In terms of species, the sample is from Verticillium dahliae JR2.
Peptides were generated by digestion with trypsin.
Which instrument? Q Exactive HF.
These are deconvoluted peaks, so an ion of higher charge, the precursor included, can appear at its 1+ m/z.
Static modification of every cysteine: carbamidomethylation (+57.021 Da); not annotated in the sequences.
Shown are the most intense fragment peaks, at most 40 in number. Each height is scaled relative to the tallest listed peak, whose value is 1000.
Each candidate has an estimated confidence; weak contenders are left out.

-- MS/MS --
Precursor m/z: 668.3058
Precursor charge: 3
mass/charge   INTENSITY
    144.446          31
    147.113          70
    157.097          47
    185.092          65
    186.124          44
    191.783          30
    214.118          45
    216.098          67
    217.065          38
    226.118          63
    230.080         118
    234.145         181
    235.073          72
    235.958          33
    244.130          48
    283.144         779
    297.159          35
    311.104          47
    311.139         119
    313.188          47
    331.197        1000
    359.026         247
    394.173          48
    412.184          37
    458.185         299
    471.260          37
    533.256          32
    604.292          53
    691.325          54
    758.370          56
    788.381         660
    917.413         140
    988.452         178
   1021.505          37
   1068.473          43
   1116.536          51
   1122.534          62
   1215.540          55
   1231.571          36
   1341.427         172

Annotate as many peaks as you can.
147.113  y1 +K
234.145  y2 +S
331.197  y3 +P
533.256  y5 +SD
604.292  y6 +A
691.325  y7 +S
788.381  y8 +P
917.413  y9 +E
988.452  y10 +A
1116.536  y11 +K
1231.571  y12 +D
311.139  b2 +FY
1215.540  b11
313.188  y3-H2O
157.097  y3-H2O^2
394.173  b3-CH4SO
1068.473  b10-H2O
283.144  a2
185.092  int PS
216.098  int SAG
217.065  int M[+15.9949]S-H2O
235.073  int M[+15.9949]S
244.130  int DK
311.104  int YM[+15.9949]
458.185  int PSASD

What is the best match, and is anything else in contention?
FYM[+15.9949]SAGVDKAEPSASDPSK
Posterior probability: 99%

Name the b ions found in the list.
b2 and b11.

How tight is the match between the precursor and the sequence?
Error in ppm: -1.7 (calculated m/z 668.3069).

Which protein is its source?
Rieske domain-containing protein (VDGE_06722, A0A444RVY4), residues 368 to 386 (not unique: other genes encoding it, 1).

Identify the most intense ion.
You are looking at y3 at m/z 331.197, which corresponds to the last 3 residues (PSK), charge 1+.